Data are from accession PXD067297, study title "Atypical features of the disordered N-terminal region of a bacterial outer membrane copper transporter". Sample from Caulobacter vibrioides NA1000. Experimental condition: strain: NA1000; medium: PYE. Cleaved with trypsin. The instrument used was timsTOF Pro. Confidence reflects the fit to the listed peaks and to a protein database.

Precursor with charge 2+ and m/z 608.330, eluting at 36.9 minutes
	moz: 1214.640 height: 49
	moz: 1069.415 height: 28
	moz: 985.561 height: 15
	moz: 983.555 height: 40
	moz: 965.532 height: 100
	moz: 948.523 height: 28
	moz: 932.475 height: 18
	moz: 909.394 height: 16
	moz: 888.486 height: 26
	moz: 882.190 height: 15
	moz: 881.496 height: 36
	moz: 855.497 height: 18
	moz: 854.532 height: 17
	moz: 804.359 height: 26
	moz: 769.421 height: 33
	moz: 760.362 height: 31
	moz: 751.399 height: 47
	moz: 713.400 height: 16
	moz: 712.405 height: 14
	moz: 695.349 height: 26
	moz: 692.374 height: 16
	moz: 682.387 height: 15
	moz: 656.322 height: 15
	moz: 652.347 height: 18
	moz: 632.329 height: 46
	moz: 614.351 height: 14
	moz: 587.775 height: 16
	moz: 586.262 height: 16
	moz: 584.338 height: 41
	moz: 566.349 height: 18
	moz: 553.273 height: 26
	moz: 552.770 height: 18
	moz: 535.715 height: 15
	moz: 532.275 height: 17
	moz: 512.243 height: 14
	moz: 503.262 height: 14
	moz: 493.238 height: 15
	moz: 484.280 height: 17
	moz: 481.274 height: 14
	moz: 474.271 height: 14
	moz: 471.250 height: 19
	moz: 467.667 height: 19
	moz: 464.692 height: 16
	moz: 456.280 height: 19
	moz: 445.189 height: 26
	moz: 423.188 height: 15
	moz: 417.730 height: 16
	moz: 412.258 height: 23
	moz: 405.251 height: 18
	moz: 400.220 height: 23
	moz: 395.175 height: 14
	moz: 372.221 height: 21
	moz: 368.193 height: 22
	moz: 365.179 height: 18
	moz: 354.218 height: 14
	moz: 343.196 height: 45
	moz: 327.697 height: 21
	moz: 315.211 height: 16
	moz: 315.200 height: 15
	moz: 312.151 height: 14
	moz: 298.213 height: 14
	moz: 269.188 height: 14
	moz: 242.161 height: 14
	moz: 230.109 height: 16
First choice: LSAALQGAGITVD
Posterior probability: 99%
Modified residues: none
Elemental formula: C52H90N14O19
Explained intensity: 27%
Bond coverage: 6 of 12
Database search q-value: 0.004
From protein: 3-dehydroquinate synthase (aroB, B8H332)
Residues: 56-68
Species: Caulobacter vibrioides
Peptide ends: one end was not made by the enzyme
Order not shown by the fragments: L1-A4, G7-A8, I10-T11, V12-D13
Interpreted peaks:
* 632.329 = y(7)
* 343.196 = b(4)
* 456.280 = b(5) +L
* 584.338 = b(6) +Q
* 712.405 = b(8) +GA
* 769.421 = b(9) +G
* 983.555 = b(11) +IT
* 751.399 = b(9)-H2O
* 965.532 = b(11)-H2O